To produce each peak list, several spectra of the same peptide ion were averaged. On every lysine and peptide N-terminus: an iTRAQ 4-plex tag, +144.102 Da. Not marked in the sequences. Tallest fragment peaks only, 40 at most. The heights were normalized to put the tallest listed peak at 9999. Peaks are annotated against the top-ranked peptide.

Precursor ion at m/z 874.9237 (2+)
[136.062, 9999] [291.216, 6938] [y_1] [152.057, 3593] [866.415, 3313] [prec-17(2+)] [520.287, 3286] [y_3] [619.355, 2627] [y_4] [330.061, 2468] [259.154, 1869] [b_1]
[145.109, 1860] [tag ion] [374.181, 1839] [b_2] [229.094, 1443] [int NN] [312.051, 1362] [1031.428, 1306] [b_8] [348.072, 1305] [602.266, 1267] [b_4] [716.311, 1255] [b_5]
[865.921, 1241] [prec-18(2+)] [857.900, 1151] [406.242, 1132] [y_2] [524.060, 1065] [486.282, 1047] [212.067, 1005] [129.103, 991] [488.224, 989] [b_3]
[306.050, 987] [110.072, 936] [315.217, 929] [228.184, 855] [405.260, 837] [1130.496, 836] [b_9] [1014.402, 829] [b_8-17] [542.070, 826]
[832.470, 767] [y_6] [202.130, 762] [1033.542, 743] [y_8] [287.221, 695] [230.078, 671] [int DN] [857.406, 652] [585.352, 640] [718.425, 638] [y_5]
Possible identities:
  NDNNNSNNVVNDK, 99%
Modifications: only the fixed ones; Formula: C63[13C]6H113N23[15N]2O28; Explained intensity: 52%; Cleavages seen: 11 of 12

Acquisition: The origin of the sample is Plasmodium falciparum. Peptide fragmentation: HCD.